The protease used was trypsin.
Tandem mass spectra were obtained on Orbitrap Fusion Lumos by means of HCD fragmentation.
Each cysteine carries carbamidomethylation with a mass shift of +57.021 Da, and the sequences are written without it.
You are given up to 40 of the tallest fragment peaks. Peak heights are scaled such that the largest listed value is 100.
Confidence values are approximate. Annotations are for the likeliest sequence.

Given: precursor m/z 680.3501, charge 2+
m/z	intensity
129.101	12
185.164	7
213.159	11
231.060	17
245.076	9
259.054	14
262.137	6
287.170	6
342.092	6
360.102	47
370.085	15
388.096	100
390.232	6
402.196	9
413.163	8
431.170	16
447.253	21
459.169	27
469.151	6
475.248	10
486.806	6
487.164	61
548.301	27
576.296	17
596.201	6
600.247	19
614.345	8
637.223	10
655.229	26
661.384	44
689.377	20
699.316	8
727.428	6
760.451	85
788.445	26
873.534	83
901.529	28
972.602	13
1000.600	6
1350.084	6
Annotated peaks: 129.101: y1-H2O | 185.164: VI-CO internal | 213.159: VI internal | 231.060: a2 | 245.076: DE internal | 259.054: b2 | 262.137: y2 | 287.170: TGK internal | 360.102: a3 | 370.085: b3-H2O | 388.096: b3 | 390.232: y3 | 402.196: TGKD internal | 447.253: y4 | 459.169: a4 | 469.151: b4-H2O | 486.806: y9 2+ | 487.164: b4 | 548.301: y5 | 600.247: b5 | 661.384: y6 | 699.316: b6 | 760.451: y7 | 873.534: y8 | 972.602: y9
Best hit: [Formyl]-DDEVIVLTGKDK
Estimated probability: 0.75
Precursor neutral mass: 1358.686 Da